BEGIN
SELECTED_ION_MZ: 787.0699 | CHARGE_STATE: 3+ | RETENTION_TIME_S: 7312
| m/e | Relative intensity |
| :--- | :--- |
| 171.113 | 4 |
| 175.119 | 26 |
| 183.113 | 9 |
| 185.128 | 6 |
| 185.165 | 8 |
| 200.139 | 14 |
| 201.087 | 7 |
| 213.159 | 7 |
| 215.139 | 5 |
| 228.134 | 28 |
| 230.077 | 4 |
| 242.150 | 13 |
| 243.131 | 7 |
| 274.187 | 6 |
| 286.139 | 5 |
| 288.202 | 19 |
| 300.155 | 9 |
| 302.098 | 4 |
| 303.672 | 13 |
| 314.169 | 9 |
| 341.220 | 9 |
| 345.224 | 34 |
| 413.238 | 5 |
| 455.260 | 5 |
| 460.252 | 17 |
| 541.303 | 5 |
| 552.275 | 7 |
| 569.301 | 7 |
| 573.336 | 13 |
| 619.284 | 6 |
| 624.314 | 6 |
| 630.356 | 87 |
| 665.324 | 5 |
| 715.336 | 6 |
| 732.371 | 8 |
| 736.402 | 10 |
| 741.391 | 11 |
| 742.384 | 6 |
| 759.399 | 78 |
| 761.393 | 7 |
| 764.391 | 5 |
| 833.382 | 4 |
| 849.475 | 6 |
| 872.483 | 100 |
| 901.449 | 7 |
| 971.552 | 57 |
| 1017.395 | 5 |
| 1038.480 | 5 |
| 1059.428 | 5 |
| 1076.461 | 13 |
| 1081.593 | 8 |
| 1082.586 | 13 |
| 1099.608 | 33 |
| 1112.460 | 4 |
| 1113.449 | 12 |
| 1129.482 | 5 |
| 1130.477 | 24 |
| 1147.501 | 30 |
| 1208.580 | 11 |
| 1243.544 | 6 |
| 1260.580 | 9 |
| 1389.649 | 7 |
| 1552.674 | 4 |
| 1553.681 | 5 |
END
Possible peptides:
  ININNYNDDAIQVLEGLDAVR (very strong, 99%)
Molecular formula: C101H163N29O36
Calculated mass: 2358.1816 Da
Precursor error: +2.7 ppm
Explained intensity: 81%
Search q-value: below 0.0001
Order not shown by the fragments: I1-N2, N7-D9
Labelled peaks:
175.12  y1
274.19  y2
345.22  y3
460.25  y4
573.34  y5
630.36  y6
759.40  y7
872.48  y8
971.55  y9
1099.61  y10
228.13  b2
341.22  b3
455.26  b4
569.30  b5
732.37  b6
1076.46  b9
1147.50  b10
1260.58  b11
741.39  y7-H2O
1081.59  y10-H2O
1082.59  y10-NH3
541.30  y10-H2O++
552.28  b5-NH3
715.34  b6-NH3
1059.43  b9-NH3
1129.48  b10-H2O
1130.48  b10-NH3
200.14  a2
171.11  int GL
185.13  int AI
185.17  int VL-CO
213.16  int VL
215.14  int LE-CO
230.08  int ND
242.15  int IQ
243.13  int LE
286.14  int GLD
300.16  int DAI
302.10  int DDA
413.24  int LEGL

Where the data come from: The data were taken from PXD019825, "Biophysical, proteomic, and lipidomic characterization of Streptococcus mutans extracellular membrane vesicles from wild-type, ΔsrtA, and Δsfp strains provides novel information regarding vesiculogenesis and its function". Derived from Streptococcus mutans serotype C. Sample details: material: cytoplasmic membrane; medium: Terleckyj defined medium; genotype: wild type. The protease here was trypsin. Measurements were performed with Q Exactive HF as the instrument.